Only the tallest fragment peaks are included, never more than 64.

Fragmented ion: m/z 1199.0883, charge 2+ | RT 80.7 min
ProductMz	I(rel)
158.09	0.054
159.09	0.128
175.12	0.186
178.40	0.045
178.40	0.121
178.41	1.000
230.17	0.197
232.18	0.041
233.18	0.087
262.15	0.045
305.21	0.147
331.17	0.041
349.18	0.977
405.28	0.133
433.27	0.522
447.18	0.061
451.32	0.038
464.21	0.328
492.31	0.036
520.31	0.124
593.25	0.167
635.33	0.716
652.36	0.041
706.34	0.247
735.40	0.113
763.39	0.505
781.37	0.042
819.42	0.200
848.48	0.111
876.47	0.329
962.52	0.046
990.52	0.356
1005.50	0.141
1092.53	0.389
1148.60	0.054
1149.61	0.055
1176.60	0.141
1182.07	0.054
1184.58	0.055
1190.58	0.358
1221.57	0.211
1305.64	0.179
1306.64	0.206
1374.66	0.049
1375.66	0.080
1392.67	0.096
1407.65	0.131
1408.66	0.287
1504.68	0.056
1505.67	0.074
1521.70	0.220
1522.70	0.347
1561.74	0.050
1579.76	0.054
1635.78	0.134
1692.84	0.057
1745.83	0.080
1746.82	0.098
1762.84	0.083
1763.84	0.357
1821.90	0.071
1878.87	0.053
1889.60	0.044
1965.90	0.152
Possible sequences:
* (+304.21)-QSDQINWESWLLEDSSR (prob. 99%)
Mods: a TMTpro tag on the N-terminus
Formula: C98[13C]7H158N26[15N]2O36
Theoretical neutral mass: 2396.1569 Da
Bond coverage: 16 of 16
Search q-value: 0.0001
Protein match: Nuclear pore complex protein Nup214 (NUP214, P35658)
Species: Homo sapiens
Neutral mass: 2396.162 Da
Residues the ladder does not order: none
What each peak is:
349.18: y3
635.33: b3
433.27: b1
763.39: b4
1092.53: y9
1190.58: parent-17^2
990.52: b6
1522.70: y12+i
876.47: b5
464.21: y4
706.34: y6
1521.70: y12
1221.57: y10
1306.64: b8+i
819.42: y7
175.12: y1
1305.64: b8
593.25: y5
305.21: whole tag
1005.50: y8
1176.60: b7
405.28: a1
1407.65: y11
159.09: Imm-W
520.31: b2
735.40: a4
848.48: a5
1746.82: y14-17+i
1392.67: b9
1762.84: y14
1375.66: b9-18+i
1745.83: y14-17
447.18: y4-17
1504.68: y12-17
1149.61: a7+i
158.09: y1-17
1148.60: a7
1374.66: b9-18
962.52: a6
262.15: y2
331.17: y3-18
492.31: a2

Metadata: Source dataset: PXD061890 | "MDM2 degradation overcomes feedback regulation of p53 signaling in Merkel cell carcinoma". Source organism: Homo sapiens. Proteins were digested with trypsin. Spectra were acquired by HCD fragmentation; the instrument was Orbitrap Fusion Lumos.